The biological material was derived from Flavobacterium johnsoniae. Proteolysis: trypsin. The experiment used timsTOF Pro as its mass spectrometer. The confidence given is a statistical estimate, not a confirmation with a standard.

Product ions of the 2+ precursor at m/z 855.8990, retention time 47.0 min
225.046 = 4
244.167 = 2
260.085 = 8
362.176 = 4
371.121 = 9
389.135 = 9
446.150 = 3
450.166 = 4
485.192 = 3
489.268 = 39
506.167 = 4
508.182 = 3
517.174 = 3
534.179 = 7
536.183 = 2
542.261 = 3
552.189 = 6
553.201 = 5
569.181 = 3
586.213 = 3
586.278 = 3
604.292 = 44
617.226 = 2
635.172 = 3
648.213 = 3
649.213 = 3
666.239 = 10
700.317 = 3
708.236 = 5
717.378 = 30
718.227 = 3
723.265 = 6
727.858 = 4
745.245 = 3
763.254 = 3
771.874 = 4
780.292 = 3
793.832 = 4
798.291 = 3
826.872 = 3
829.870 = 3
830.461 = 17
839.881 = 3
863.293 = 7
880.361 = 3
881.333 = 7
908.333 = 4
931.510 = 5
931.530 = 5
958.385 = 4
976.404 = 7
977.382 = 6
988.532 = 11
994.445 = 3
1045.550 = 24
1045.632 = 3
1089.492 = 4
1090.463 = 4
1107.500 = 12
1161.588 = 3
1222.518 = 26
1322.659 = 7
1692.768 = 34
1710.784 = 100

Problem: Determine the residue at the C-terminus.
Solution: K, lysine.

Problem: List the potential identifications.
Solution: DGSEYNGGTILDPTSGK
Confidence: very strong, 99%

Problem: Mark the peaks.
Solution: 489.268 y(5) | 604.292 y(6) | 717.378 y(7) | 830.461 y(8) | 931.510 y(9) | 988.532 y(10) | 1045.550 y(11) | 1322.659 y(13) | 260.085 b(3) | 389.135 b(4) | 552.189 b(5) | 666.239 b(6) | 723.265 b(7) | 780.292 b(8) | 881.333 b(9) | 1107.500 b(11) | 1222.518 b(12) | 586.278 y(6)-H2O | 371.121 b(4)-H2O | 534.179 b(5)-H2O | 649.213 b(6)-NH3 | 763.254 b(8)-NH3 | 976.404 b(10)-H2O | 977.382 b(10)-NH3 | 1089.492 b(11)-H2O | 1090.463 b(11)-NH3 | 1710.784 p

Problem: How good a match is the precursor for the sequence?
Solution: We calculate m/z 855.8945, so the error is +5.3 ppm.